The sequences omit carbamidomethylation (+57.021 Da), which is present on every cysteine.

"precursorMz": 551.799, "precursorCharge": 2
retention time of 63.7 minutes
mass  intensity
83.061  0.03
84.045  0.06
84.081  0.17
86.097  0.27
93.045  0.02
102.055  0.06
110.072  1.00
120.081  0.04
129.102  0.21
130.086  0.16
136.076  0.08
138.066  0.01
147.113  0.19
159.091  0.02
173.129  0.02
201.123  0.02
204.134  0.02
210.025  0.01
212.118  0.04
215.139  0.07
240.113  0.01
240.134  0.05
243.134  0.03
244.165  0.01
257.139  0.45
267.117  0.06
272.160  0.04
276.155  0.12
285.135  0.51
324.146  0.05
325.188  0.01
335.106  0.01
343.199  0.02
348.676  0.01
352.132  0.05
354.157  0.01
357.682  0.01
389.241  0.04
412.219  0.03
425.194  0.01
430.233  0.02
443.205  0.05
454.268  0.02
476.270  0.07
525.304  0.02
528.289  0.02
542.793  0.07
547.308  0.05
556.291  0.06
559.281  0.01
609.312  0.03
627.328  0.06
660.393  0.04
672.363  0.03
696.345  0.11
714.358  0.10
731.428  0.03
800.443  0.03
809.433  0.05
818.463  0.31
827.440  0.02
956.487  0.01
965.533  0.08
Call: FHSLTLEQK - 65%; or FHSLTLQEK - 20%
These differ by one swap of neighbours.
Explained peaks (best match): 84.045: imm. E-H2O, 84.081: imm. K-NH3, 86.097: imm. L/I, 102.055: imm. E, 110.072: imm. H, 120.081: imm. F, 129.102: y1-H2O, 130.086: y1-NH3, 147.113: y1, 173.129: internal-SL-CO, 201.123: internal-SL, 215.139: internal-LT, 243.134: internal-LE, 257.139: a2, 285.135: b2, 354.157: b3-H2O, 542.793: prec-H2O 2+, 731.428: y6, 818.463: y7, 956.487: b8

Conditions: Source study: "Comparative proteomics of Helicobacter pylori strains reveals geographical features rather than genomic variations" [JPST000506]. Sample conditions: organism: Helicobacter pylori. Digestion enzyme: trypsin.